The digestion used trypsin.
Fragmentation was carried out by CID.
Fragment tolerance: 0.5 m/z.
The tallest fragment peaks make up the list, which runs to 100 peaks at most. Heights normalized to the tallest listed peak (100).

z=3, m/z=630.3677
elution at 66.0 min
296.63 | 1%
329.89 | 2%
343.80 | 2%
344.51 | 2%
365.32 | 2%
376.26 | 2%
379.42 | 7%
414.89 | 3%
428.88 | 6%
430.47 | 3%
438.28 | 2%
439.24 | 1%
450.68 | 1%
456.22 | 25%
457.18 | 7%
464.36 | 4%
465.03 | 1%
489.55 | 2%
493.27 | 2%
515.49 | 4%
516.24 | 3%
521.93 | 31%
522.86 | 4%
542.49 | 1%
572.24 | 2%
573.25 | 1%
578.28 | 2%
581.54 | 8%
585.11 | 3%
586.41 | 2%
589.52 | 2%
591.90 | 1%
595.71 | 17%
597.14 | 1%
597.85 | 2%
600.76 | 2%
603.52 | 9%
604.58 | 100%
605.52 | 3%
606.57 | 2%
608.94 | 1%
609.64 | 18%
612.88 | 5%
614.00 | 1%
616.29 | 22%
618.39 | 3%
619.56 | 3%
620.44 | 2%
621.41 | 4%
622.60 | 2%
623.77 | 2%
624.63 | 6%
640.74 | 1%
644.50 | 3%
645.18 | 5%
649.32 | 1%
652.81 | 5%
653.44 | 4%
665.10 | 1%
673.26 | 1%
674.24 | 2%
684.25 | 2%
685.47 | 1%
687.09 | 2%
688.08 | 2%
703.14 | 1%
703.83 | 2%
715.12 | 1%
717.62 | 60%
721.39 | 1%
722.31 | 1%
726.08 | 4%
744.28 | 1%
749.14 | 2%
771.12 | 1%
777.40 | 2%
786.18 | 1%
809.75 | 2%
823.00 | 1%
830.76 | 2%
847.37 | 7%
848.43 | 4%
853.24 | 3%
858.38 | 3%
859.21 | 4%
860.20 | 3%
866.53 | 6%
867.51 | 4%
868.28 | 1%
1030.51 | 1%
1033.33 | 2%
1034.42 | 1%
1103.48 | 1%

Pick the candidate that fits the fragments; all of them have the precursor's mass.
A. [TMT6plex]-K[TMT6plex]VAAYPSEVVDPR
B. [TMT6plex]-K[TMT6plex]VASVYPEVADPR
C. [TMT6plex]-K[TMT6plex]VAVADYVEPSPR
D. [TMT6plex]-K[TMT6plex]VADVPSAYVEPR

C

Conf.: 99%
Peak annotations: y4 456.22 | y4 iso1 457.18 | b6^2+ 521.93 | b7^2+ 603.52 | y6 684.25 | b9^2+ 717.62 | y7 847.37 | y7 iso1 848.43